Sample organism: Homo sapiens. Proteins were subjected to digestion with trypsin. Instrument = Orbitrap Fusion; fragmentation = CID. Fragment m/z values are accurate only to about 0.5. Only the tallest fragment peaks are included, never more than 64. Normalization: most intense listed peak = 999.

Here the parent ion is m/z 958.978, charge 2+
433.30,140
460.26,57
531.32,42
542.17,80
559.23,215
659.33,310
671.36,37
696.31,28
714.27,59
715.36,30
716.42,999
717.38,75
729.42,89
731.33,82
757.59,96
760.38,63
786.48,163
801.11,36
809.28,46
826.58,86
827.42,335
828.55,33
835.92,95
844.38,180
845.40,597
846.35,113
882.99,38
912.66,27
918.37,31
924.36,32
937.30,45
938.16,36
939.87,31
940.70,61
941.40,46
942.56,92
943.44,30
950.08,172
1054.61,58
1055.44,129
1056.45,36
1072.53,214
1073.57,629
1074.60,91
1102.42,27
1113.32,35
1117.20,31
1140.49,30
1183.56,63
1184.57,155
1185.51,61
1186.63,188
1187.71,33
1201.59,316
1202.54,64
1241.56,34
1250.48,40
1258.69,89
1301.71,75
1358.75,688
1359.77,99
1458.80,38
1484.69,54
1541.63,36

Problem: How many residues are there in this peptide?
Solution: 16 residues in total.

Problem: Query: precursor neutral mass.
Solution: From (m/z − 1.00728) × 2 we get 1915.941 Da.

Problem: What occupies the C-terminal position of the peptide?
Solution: Lysine (K).

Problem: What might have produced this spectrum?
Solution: MDVNVGDIDIEGPEGK[+229.1629] (99%)

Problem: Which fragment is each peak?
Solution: 716.42 [y5] | 1358.75 [y11] | 1073.57 [y8] | 845.40 [y6] | 1201.59 [b11] | 659.33 [y4] | 559.23 [b5] | 1072.53 [b10] | 1186.63 [y9] | 844.38 [b8] | 950.08 [precursor-H2O++] | 786.48 [y13++] | 1184.57 [b11-NH3] | 433.30 [y2] | 1055.44 [b10-NH3] | 846.35 [y6 iso1] | 1359.77 [y11 iso1] | 835.92 [y14++] | 1074.60 [y8 iso1] | 1258.69 [b12] | 729.42 [y12++] | 731.33 [b7] | 542.17 [b5-NH3] | 1301.71 [y10] | 717.38 [y5 iso1] | 1202.54 [b11 iso1] | 1183.56 [b11-H2O] | 1185.51 [b11-NH3 iso1] | 714.27 [b7-NH3] | 1054.61 [b10-H2O] | 460.26 [b4] | 1484.69 [b14] | 941.40 [b9-H2O] | 531.32 [a5] | 1541.63 [b15] | 1241.56 [b12-NH3] | 1187.71 [y9 iso1] | 715.36 [b7-NH3 iso1]

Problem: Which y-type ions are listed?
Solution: y2, y4, y5, y6, y8, y9, y10, y11, y12, y13 and y14.